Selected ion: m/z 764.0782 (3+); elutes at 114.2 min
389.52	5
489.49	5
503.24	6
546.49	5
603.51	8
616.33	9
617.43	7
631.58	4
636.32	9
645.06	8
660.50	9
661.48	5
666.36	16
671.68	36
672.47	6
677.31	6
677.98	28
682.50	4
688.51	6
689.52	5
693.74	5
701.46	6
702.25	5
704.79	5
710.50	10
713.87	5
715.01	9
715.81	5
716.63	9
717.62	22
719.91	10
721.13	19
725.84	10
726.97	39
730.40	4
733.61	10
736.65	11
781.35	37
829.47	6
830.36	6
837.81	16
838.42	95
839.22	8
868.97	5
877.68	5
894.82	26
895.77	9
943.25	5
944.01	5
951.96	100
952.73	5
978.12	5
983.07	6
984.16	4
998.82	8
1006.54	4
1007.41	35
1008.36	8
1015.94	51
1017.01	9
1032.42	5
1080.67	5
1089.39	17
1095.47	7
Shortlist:
1. IFQNLNGALDEVVLKFENAR (99%)
Mods: none | Molecular formula: C103H164N28O31 | Calculated mass: 2289.2117 Da | Precursor mass error: +0.5 ppm | Explained intensity: 43% | Measured neutral mass: 2289.213 Da | Stretches of unproven order: G7-L9, D10-V13, L14-K15, F16-R20
Ion assignments:
| m/z | ion |
|---|---|
| 503.24 | b4 |
| 616.33 | b5 |
| 636.32 | y5 |
| 660.50 | y11++ |
| 730.40 | b6 |
| 781.35 | y14++ |
| 838.42 | y15++ |
| 877.68 | y7 |
| 894.82 | y16++ |
| 951.96 | y17++ |
| 1015.94 | y18++ |
| 1089.39 | y19++ |

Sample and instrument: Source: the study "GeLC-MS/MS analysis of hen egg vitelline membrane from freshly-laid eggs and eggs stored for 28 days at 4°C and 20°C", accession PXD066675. Organism(s): Gallus gallus. Sample conditions: strain: Lohmann Tradition laying hens; material: egg vitelline membrane; time: 28 days storage; treatment: storage at 4 °C. Peptides were generated by digestion with trypsin. Acquisition instrument: LTQ Orbitrap Velos. The fragment scans are low resolution (about ±0.5 m/z).